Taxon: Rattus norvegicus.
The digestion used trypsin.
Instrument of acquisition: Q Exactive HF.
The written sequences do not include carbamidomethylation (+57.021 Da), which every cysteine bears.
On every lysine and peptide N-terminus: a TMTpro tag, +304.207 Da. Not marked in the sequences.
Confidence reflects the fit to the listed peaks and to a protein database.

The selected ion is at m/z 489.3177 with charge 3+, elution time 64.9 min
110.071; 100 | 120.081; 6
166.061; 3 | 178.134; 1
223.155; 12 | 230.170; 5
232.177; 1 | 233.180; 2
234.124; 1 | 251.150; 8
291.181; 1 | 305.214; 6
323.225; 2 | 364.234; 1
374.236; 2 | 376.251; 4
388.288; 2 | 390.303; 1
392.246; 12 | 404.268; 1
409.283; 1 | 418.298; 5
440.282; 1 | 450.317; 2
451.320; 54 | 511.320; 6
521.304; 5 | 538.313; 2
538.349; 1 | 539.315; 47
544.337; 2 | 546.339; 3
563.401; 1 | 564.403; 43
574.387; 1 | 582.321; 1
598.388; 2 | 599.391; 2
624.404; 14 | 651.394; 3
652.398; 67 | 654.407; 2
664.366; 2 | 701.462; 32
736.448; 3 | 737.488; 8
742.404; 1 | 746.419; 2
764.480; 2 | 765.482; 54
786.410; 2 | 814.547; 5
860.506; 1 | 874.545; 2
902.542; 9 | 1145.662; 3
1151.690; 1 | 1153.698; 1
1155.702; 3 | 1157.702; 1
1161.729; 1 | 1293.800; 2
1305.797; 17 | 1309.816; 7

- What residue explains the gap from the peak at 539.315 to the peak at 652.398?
  Gap of 113.083 observed, consistent with residue mass 113.084 for leucine or isoleucine (L/I).

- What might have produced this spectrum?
  SFLIHIK
Certainty: 0.90
Next best: SFIIHLK (confidence 0.05)

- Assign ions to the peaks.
  imm(H) 110.071 | b3+ 652.398 | y1+ 451.320 | b4+ 765.482 | b2+ 539.315 | y2+ 564.403 | y3+ 701.462 | a3+ 624.404 | internal IH-CO 223.155 | b1+ 392.246 | b5+ 902.542 | a4+ 737.488 | internal IH 251.150 | a2+ 511.320 | cleaved tag 305.214 | imm(F) 120.081 | y4+ 814.547 | b2-H2O+ 521.304 | a5+ 874.545 | internal LIH 364.234

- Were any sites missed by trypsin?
  No missed sites.

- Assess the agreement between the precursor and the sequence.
  The error is -0.1 ppm relative to the theoretical m/z of 489.3177.